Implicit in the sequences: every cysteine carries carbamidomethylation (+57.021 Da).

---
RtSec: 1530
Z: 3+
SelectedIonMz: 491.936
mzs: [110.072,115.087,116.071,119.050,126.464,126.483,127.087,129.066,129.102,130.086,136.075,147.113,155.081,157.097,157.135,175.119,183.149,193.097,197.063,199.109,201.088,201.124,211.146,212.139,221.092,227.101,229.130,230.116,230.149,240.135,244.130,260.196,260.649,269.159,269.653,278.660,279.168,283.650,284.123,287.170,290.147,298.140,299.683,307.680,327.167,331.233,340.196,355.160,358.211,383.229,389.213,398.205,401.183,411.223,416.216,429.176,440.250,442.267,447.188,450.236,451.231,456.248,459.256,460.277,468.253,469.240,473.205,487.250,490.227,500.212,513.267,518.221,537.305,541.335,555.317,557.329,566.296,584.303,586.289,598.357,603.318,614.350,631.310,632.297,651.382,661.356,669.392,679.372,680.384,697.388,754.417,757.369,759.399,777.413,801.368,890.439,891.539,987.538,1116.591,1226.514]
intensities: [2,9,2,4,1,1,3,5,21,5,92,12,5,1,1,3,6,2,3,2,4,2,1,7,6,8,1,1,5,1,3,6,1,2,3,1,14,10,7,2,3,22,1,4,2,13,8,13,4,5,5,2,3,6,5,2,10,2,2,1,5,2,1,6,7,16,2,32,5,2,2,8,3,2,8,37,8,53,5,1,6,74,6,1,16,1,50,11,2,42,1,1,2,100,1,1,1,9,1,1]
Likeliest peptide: AGTKEPIYGPEAIK [almost certain, 99%]
PTMs: none
Calculated monoisotopic mass: 1472.7875 Da
Backbone bonds with an ion: 12 of 13
Protein match: Survival factor 1 (SMACR_01812, A0A8S9A091)
Observed mass: 1472.786 Da
Specificity: one end was not made by the enzyme
Order not fixed by the main ion series: A1-G2
Explained peaks:
127.09,int. GP-CO
129.07,b2+
129.10,y1-H2O+
130.09,y1-NH3+
136.08,immonium Y
147.11,y1+
155.08,int. GP
183.15,int. PI-CO
193.10,int. YG-CO
199.11,int. EP-CO
201.09,int. EA
211.15,int. PI
212.14,int. TK-H2O
221.09,int. YG
227.10,int. EP
230.12,b3+
230.15,int. TK
244.13,b5++
260.20,y2+
269.16,int. GTK-H2O
279.17,y5++
283.65,b6-H2O++
284.12,int. GPE
287.17,int. GTK
298.14,int. PEA
307.68,y6++
331.23,y3+
340.20,b4-H2O+
355.16,int. GPEA
358.21,b4+
389.21,y7++
411.22,int. PEAI
416.22,int. GTKE
442.27,y4-H2O+
447.19,int. YGPE
450.24,b9-H2O++
456.25,int. TKEP
459.26,a5+
460.28,y4+
469.24,b5-H2O+
487.25,b5+
557.33,y5+
566.30,b6-H2O+
584.30,b6+
614.35,y6+
669.39,a7+
679.37,b7-H2O+
697.39,b7+
759.40,y7-H2O+
777.41,y7+
1116.59,y10+

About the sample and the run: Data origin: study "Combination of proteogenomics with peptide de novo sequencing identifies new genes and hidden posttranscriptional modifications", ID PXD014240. The sample analysed here came from Sordaria macrospora. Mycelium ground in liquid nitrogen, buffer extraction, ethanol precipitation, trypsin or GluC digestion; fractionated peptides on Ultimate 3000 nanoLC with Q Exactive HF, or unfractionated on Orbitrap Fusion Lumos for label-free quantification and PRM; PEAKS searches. Recorded for this sample: strain: R19027 (wild type); genotype: wild type; genome: PRJNA391581; material: mycelium; time: 7 days; medium: BMM liquid medium; method: trypsin digestion, pH 8. The digest was prepared with trypsin.